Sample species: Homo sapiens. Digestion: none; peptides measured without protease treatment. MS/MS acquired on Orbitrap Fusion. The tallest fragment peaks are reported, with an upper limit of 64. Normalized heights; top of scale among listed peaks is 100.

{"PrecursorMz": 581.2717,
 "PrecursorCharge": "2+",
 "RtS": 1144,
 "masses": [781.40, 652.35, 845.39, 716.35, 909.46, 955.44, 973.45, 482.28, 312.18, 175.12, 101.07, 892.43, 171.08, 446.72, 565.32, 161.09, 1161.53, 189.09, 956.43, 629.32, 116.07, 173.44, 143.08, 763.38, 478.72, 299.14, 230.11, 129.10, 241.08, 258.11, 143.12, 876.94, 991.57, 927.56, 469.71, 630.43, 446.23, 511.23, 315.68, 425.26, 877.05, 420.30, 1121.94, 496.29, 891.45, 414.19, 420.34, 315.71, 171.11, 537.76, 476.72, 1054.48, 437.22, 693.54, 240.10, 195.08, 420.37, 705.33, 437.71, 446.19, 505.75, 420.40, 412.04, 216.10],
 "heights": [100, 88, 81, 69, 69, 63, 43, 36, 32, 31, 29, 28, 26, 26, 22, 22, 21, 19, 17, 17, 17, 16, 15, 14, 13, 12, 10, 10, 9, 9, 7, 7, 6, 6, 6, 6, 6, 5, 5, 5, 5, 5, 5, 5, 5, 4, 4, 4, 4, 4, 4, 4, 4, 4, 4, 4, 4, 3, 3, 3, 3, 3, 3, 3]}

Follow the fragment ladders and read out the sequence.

The precursor ion (m/z 581.2717, charge 2+) has a neutral mass of 1160.529 Da.

y series | from C-terminus | start H2O + H+ (19.018):
y1 175.12: +156.10 = R
y2 312.18: +137.06 = H
y3 425.26: +113.08 = L/I
y4 482.28: +57.02 = G
y5 629.32: +147.04 = M(+15.99)
y6 716.35: +87.03 = S
y7 845.39: +129.04 = E
y8 973.45: +128.06 = Q
From the final y ion to the full peptide (MH+): 188.09 = a gap that may be S + T (this step gives no order)

b fragments, read from the N-terminus, starting with one proton (1.007):
b2 189.09: +188.08 = a gap that may be S + T (this step gives no order)
b4 446.19: +257.10 = a gap that may be A + W, or E + Q (this step gives no order)

What the steps support is [gap 188.08]QESM(ox)GLHR; they leave the rest open. Read L as L or I.

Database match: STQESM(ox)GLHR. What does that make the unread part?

188.08: ST, 188.080 by calculation
Total: 1160.524 Da calculated, 1160.529 Da from the precursor.

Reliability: secure
Annotation: imm(Q) = 101.07 | internal-GL-CO = 143.12 | a2 = 161.09 | b2-H2O = 171.08 | internal-GL = 171.11 | y1 = 175.12 | b2 = 189.09 | internal-TQ = 230.11 | internal-QE-H2O = 240.10 | internal-QE = 258.11 | b3-H2O = 299.14 | y2 = 312.18 | y7-H2O 2+ = 414.19 | y3 = 425.26 | b4 = 446.19 | y8-NH3 2+ = 478.72 | y4 = 482.28 | y9 2+ = 537.76 | y5-CH4SO = 565.32 | y5 = 629.32 | y6-CH4SO = 652.35 | y6 = 716.35 | y7-CH4SO = 781.40 | y7 = 845.39 | y8-CH4SO = 909.46 | y8-H2O = 955.44 | y8-NH3 = 956.43 | y8 = 973.45 | precursor = 1161.53